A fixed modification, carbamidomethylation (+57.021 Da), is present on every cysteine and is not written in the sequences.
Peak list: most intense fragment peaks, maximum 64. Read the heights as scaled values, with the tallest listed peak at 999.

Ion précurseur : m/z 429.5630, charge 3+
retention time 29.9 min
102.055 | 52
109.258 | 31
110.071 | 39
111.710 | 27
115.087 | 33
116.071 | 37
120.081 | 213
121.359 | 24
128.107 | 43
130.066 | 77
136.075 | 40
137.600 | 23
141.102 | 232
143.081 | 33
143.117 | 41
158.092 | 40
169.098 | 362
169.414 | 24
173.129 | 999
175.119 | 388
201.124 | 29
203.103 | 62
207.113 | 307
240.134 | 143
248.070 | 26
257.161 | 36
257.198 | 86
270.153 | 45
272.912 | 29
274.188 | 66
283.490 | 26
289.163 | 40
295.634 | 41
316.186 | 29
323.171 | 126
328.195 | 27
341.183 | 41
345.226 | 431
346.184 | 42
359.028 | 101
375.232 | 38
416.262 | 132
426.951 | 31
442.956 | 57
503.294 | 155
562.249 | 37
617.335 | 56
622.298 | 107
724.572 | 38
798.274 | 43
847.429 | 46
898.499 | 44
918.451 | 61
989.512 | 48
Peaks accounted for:
imm E	102.055
AA-CO internal	115.087
y2^2+	137.600
PA-CO internal	141.102
AA internal	143.081
y1-NH3	158.092
PA internal	169.098
a2	173.129
y1	175.119
b2	201.124
PAA internal	240.134
y2-NH3	257.161
y2	274.188
y3-NH3	328.195
PAAT internal	341.183
y3	345.226
y4	416.262
y5	503.294
y6	617.335
y8	847.429
y9	918.451
y10	989.512
Candidate sequences:
- SLPAATENSAAVR (99%)
Formula: C53H91N17O20 | Matched intensity: 64% | Bond coverage: 10 of 12 | Protein match: Uncharacterized protein (HMPREF9195_01905, A0AA87TEF7) | Location: 203-215 | Stretches of unproven order: S1-L2, T6-E7

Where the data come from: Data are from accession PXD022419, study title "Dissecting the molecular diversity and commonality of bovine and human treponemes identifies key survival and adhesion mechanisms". Experimental condition: material: cell pellet. Digested with trypsin. Mass spectrometer used: Q Exactive.